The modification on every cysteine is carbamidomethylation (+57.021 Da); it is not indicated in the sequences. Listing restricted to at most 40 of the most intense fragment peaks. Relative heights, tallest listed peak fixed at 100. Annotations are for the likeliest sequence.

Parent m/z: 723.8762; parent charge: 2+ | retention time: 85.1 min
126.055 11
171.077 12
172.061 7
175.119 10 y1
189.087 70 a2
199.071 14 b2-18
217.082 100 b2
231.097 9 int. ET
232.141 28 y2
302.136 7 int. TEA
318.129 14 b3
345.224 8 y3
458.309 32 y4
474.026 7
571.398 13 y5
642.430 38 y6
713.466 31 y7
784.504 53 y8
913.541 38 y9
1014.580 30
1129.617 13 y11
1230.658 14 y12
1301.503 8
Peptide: SETDTEAAAILLGR
Confidence: 99%
Alternatives: none found
Modifications: none
Calculated mass: 1445.7362 Da
Mass error: +1.1 ppm
Cleavages seen: 11 of 13
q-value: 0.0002
Order taken from the database: S1-E2, D4-T5

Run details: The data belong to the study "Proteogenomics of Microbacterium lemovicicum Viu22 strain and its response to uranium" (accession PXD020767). The sample under study is from Microbacterium sp. LEw-1055. Sample details: strain: Viu22. Peptides were generated by digestion with trypsin. Data were collected on Q Exactive HF.